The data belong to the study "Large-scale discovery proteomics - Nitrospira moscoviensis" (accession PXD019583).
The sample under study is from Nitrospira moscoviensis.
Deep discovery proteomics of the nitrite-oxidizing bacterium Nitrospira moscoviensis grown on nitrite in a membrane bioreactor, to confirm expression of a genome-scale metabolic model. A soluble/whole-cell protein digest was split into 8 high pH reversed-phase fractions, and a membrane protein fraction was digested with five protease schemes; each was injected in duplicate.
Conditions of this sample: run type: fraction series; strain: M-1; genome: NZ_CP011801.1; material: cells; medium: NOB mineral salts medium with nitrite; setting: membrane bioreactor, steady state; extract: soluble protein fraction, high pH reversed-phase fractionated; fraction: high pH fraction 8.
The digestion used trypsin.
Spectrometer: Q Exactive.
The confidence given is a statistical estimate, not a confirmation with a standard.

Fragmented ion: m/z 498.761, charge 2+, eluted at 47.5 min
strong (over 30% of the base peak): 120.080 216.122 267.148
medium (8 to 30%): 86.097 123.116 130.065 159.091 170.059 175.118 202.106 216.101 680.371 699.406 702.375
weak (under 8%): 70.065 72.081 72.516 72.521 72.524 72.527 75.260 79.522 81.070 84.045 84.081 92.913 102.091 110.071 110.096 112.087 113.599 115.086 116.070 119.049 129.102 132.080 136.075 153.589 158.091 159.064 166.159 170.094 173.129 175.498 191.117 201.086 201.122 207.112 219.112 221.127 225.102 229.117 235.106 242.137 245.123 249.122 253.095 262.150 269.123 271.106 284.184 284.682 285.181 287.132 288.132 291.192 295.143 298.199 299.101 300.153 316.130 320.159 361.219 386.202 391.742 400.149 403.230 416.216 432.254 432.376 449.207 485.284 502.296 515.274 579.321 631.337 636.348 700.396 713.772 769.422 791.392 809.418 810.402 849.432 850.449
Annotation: y1 +R (175.118), y3 +VE (403.230), y4 +V (502.296), y5 +E (631.337), y6 +A (702.375), b2 +FF (295.143), y1-NH3 (158.091), y2-NH3 (287.132), y3-NH3 (386.202), y7-H2O++ (416.216), a2 (267.148), int. AEV (300.153), imm. V (72.081), imm. E-H2O (84.045), imm. R-NH3 (112.087), imm. F (120.080)
Hits:
#1 FFAEVVER [99%]
Explained intensity: 38%
Precursor neutral mass: 995.507 Da
Residues the ladder does not order: V6-E7